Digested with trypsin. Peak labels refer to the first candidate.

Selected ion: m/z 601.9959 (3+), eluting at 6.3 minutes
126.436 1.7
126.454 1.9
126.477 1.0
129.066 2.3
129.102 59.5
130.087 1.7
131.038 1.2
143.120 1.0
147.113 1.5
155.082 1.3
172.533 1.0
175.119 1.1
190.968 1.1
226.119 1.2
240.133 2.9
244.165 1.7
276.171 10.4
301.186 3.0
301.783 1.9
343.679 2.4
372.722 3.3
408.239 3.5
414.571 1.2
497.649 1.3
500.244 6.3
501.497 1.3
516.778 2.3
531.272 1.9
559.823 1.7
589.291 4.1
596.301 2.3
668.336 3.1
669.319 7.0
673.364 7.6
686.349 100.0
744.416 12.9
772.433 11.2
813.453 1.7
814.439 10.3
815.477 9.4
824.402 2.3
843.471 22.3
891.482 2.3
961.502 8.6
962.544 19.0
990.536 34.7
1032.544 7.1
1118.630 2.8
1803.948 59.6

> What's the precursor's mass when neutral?
In daltons, 1802.966, from (m/z − 1.00728) × 3.

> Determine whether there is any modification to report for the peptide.
No, none.

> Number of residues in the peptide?
17 residues long.

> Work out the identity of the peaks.
129.102 (y1-H2O), 130.087 (y1-NH3), 147.113 (y1), 155.082 (int GP), 244.165 (y2), 276.171 (int FK), 301.186 (y3), 343.679 (y7^2+), 516.778 (y10^2+), 559.823 (b10^2+), 589.291 (y6), 668.336 (y7-H2O), 669.319 (y7-NH3), 673.364 (b6), 686.349 (y7), 772.433 (b7), 814.439 (y8), 815.477 (a8), 843.471 (b8), 961.502 (y9), 962.544 (a9), 990.536 (b9), 1032.544 (y10), 1118.630 (b10)

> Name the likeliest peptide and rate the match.
RKETSAVAFKPSSNGPK, probability 99%

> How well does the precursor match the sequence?
The expected m/z is 601.9952, making the error +1.1 ppm.

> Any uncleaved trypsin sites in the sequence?
Missed cleavages: 2; C-terminal to R1 and K2.